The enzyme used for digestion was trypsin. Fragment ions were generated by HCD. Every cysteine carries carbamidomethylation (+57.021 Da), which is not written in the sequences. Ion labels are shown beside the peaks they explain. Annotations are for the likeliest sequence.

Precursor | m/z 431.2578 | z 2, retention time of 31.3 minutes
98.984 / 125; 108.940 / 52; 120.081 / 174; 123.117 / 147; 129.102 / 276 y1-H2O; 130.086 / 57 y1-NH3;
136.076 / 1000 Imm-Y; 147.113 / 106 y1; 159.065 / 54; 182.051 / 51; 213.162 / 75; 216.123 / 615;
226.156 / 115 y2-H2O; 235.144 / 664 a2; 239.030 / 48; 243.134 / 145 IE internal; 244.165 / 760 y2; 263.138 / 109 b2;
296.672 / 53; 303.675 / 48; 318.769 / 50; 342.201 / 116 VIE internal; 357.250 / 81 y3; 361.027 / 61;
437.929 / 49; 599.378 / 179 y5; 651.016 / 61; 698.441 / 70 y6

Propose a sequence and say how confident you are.
  YVIEIPK [almost certain, 99%]

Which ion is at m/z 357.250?
That peak, m/z 357.250, is y3: the last 3 residues (IPK), charge 1+.

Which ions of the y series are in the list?
y1, y2, y3, y5 and y6.

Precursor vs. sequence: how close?
+0.3 ppm, based on a calculated m/z of 431.2577.